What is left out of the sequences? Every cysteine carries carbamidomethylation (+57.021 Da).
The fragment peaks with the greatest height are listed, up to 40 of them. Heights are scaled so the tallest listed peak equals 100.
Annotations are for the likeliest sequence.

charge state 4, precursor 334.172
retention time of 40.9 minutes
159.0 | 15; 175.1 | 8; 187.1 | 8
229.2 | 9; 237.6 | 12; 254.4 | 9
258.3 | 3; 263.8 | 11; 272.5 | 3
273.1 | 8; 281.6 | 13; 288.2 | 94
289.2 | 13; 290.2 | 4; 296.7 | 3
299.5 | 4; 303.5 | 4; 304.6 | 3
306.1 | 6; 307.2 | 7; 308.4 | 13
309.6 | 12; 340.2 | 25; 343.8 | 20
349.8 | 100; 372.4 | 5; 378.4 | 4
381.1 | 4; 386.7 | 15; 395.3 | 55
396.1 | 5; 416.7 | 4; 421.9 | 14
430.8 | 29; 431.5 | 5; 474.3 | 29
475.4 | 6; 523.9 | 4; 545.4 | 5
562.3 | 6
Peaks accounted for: 159.0 is imm(W), 175.1 is y1, 281.6 is b5++, 288.2 is y2, 395.3 is b7++, 421.9 is b8-H2O++, 430.8 is b8++, 474.3 is y3, 475.4 is y3 isotope, 545.4 is y4, 562.3 is b5
Best candidate: CKGTDVQAWIR - 0.99
PTMs: only the fixed ones | Theoretical neutral mass: 1332.6609 Da | Intensity explained: 46% | Bonds covered: 5 of 10 | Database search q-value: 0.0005 | Protein match: Lysozyme C (LYZ, P00698) | Location: 133-143 | Measured neutral mass: 1332.659 Da | Residues whose order the peaks leave open: C1-D5, V6-Q7

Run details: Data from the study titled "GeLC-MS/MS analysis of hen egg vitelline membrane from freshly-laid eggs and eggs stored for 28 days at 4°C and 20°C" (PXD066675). In terms of species, the sample is from Gallus gallus. Experimental condition: strain: Lohmann Tradition laying hens; material: egg vitelline membrane; time: 28 days storage; treatment: storage at 4 °C. Digested with trypsin. Measurements were performed with LTQ Orbitrap Velos as the instrument. Fragment m/z values are accurate only to about 0.5.